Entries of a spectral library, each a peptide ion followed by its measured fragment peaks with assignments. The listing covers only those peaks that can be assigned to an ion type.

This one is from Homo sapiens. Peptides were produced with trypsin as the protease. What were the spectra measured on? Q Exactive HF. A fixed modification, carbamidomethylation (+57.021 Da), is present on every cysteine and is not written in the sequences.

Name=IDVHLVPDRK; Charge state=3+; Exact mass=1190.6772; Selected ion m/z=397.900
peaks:
84.0815 = 187 imm K-NH3
86.0970 = 999 imm L/I
110.0716 = 527 imm H
129.1023 = 123 y1-H2O
130.0864 = 50 y1-NH3
147.1127 = 102 y1
201.1237 = 58 a2
223.1550 = 52 internal HL-CO
229.1174 = 47 b2
237.1348 = 115 internal VH
251.1499 = 113 internal HL
303.2131 = 112 y2
350.2184 = 74 internal VHL
352.1612 = 314 internal DVH
418.2412 = 43 y3
432.7577 = 141 y7 2+
437.2518 = 81 a4
465.2454 = 334 b4
482.2903 = 44 y8 2+
515.2932 = 687 y4
539.8045 = 139 y9 2+
614.3613 = 348 y5
727.4453 = 307 y6
864.4987 = 39 y7
END
Probability: 99%